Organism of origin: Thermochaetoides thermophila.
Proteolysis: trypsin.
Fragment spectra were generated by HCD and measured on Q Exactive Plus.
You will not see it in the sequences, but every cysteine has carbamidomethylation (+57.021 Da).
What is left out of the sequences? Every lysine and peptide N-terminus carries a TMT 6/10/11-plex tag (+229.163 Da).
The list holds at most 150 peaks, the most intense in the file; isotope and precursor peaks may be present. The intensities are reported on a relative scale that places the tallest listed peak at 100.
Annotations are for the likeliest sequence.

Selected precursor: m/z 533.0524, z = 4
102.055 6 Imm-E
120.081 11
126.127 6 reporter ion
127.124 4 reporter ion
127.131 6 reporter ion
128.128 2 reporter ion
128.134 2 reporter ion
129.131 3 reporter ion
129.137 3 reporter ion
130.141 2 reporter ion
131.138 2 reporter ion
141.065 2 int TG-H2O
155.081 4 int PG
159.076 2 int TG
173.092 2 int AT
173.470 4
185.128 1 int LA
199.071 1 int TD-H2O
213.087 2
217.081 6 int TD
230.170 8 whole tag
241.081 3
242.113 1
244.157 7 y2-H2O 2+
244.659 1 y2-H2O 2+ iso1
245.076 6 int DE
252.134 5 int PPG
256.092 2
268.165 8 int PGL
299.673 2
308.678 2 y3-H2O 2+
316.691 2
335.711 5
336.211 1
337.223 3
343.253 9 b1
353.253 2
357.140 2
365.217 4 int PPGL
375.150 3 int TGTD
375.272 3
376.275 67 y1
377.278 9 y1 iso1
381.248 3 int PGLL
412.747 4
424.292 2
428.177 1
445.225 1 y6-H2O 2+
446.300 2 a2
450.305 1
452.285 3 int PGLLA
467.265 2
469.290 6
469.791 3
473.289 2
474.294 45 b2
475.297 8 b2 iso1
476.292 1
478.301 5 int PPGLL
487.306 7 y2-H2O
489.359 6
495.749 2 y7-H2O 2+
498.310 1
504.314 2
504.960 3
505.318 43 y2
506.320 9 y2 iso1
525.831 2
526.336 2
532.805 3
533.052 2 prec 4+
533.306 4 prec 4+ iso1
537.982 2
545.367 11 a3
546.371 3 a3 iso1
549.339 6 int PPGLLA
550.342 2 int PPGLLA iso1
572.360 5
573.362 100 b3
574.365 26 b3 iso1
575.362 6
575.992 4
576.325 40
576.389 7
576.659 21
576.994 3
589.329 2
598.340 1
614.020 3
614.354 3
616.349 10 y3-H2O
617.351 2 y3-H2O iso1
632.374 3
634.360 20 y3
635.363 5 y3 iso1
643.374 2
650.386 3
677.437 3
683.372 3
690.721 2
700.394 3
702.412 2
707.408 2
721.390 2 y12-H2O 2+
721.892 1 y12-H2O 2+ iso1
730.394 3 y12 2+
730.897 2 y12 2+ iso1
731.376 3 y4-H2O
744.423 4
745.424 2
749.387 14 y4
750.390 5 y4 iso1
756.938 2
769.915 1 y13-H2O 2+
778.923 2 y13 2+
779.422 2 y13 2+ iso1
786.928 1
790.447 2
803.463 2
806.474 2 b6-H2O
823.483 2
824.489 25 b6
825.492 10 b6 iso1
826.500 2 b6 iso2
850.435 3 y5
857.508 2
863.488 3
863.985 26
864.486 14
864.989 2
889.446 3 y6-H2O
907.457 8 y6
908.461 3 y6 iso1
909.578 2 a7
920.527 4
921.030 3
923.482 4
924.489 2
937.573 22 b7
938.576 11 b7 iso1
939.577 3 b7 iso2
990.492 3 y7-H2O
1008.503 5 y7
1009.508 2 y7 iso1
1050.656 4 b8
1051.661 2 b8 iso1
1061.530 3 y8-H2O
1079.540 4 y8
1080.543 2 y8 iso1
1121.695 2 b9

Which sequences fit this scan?
LMVPPGLLATGTDEEK (near certain)

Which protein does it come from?
Putative curved DNA-binding protein (CTHT_0023380, G0S4S7, Chaetomium thermophilum), residues 159 to 174.

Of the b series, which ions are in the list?
b1, b2, b3, b6, b7, b8 and b9.

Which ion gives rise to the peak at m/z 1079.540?
The peak at m/z 1079.540 belongs to y8, i.e. the last 8 residues (ATGTDEEK), charge 1+.